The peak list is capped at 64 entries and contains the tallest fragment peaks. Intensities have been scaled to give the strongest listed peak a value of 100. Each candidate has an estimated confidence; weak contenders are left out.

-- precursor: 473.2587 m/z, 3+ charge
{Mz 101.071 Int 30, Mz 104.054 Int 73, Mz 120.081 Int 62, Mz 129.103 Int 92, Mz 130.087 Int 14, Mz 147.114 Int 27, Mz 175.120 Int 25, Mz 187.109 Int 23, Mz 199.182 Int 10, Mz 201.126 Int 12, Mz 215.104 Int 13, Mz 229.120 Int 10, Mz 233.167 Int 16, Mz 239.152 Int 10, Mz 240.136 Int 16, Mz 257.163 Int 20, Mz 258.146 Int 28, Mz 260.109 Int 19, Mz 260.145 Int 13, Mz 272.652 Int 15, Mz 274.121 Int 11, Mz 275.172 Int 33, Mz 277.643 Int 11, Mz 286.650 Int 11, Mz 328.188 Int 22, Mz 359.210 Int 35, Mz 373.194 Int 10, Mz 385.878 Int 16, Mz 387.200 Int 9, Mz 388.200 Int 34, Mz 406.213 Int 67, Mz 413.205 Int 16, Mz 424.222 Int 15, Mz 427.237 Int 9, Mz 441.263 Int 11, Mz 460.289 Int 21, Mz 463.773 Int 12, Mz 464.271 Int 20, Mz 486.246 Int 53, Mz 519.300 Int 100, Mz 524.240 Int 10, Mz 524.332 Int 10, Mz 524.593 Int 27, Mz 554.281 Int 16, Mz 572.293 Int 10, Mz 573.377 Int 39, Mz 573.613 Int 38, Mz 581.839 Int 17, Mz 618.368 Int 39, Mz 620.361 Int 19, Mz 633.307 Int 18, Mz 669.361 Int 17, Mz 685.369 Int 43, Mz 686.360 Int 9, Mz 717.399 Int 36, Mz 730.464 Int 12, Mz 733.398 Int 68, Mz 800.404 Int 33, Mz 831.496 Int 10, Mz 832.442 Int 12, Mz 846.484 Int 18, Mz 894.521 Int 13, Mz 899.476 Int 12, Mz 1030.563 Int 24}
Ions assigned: {"y1 +K": 147.114, "y2 +Q": 275.172, "y3 +M": 406.213, "y4 +L": 519.300, "y5 +V": 618.368, "y6 +D": 733.398, "y7 +L": 846.484, "y9 +PS": 1030.563, "b2 +MK": 260.145, "b3 +Q": 388.200, "b5 +PS": 572.293, "b5^2": 286.650, "b6 +L": 685.369, "b7 +D": 800.404, "b8 +V": 899.476, "y1-H2O": 129.103, "y1-NH3": 130.087, "y2-H2O": 257.163, "y2-NH3": 258.146, "b5-H2O": 554.281, "b5-H2O^2": 277.643, "internal DV-CO": 187.109, "internal SL": 201.126, "internal DV": 215.104, "internal LD": 229.120, "internal MQ": 260.109, "internal LDV": 328.188, "internal LMQ": 373.194, "internal PSLD": 413.205, "imm Q": 101.071, "imm M": 104.054}
Assignment: MKQPSLDVLMQK
Confidence in the match: almost certain, 99%
Mods: none; Formula: C61H108N16O18S2; Precursor mass error: +5.2 ppm; Share of listed intensity explained: 59%; Backbone bonds with an ion: 9 of 11; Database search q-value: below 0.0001

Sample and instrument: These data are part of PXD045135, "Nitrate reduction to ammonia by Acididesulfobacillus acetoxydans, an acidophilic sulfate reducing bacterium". The sample was obtained from Acididesulfobacillus acetoxydans. Conditions of this sample: strain: DSM 29876; material: cells; medium: anoxic basal medium with glycerol and yeast extract; time: mid-exponential phase; treatment: nitrate as electron acceptor (20 mM nitrate). Proteolysis: trypsin. Precursors were fragmented using HCD; instrument: Orbitrap Exploris 480.